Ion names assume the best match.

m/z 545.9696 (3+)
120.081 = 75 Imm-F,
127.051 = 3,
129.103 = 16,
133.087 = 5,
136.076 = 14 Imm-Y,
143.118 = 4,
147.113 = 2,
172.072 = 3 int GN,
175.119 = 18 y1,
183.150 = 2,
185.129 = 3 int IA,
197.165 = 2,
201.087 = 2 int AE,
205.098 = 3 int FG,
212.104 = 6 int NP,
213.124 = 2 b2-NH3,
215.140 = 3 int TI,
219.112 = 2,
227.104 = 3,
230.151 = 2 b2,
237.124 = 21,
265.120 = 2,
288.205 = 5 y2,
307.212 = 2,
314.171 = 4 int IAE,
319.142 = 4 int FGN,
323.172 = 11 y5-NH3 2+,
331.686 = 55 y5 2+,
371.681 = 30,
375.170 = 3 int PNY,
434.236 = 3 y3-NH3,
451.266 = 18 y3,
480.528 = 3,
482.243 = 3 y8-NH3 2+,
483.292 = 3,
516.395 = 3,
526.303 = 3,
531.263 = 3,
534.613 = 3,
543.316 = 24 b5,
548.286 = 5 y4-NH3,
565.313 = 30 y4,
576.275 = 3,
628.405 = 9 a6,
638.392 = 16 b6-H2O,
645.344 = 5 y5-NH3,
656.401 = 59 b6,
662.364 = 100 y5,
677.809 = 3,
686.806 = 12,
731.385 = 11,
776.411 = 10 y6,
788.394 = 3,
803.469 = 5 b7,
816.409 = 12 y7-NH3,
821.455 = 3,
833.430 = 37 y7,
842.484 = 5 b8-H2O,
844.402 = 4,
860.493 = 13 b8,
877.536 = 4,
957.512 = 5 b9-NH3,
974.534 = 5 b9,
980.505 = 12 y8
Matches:
* KTIAEIFGNPNYLR - very high
Monoisotopic mass: 1634.8780 Da; Mass error: +5.5 ppm; Cleavages seen: 10 of 13; Organism: Homo sapiens; Precursor neutral mass: 1634.887 Da

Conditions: The sample derives from Homo sapiens. Acquired with HCD fragmentation.